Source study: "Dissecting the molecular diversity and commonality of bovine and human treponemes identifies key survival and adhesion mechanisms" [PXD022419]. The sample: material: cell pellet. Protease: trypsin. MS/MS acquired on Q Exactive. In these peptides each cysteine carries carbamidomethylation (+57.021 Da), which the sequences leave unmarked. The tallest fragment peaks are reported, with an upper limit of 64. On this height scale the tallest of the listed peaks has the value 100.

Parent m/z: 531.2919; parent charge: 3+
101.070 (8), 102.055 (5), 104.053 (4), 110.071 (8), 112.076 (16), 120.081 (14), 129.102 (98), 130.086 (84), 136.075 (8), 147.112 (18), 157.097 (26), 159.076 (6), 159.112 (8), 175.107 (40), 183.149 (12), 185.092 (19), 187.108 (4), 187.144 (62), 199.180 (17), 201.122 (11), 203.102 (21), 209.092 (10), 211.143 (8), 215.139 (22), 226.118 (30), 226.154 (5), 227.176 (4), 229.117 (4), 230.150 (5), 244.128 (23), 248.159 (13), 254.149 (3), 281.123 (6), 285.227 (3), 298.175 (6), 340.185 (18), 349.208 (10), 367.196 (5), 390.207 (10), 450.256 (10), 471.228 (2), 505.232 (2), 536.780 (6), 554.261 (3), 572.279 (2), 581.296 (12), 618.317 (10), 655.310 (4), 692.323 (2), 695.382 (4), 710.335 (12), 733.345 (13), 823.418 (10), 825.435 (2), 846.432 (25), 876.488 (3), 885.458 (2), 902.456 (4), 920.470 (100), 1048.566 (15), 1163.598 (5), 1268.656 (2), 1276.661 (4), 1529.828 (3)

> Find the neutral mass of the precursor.
M = (m/z − 1.00728) × 3 = 1590.854 Da.

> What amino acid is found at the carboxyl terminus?
The residue is lysine (K).

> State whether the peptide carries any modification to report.
No.

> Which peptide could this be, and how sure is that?
TTLLDKPLEMTTTK - confident, 99%

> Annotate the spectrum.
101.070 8 ?
102.055 5 imm(E)
104.053 4 imm(M)
110.071 8 ?
112.076 16 ?
120.081 14 ?
129.102 98 y1-H2O
130.086 84 y1-NH3
136.075 8 ?
147.112 18 y1
157.097 26 ?
159.076 6 ?
159.112 8 ?
175.107 40 y3^2
183.149 12 internal PL-CO
185.092 19 b2-H2O
187.108 4 ?
187.144 62 internal TL-CO
199.180 17 internal LL-CO
201.122 11 internal LD-CO
203.102 21 b2
209.092 10 ?
211.143 8 internal PL
215.139 22 internal TL
226.118 30 ?
226.154 5 internal KP
227.176 4 internal LL
229.117 4 internal LD
230.150 5 y2-H2O
244.128 23 internal DK
248.159 13 y2
254.149 3 ?
281.123 6 ?
285.227 3 ?
298.175 6 b3-H2O
340.185 18 internal PLE
349.208 10 y3
367.196 5 ?
390.207 10 ?
450.256 10 y4
471.228 2 internal PLEM
505.232 2 ?
536.780 6 ?
554.261 3 ?
572.279 2 ?
581.296 12 y5
618.317 10 ?
655.310 4 ?
692.323 2 y6-H2O
695.382 4 y12^2
710.335 12 y6
733.345 13 ?
823.418 10 y7
825.435 2 ?
846.432 25 ?
876.488 3 ?
885.458 2 ?
902.456 4 y8-H2O
920.470 100 y8
1048.566 15 y9
1163.598 5 y10
1268.656 2 ?
1276.661 4 ?
1529.828 3 ?

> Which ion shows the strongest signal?
Peak m/z 920.470 -> y8: the last 8 residues (PLEMTTTK), charge 1+.

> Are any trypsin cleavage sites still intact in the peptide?
The peptide contains none.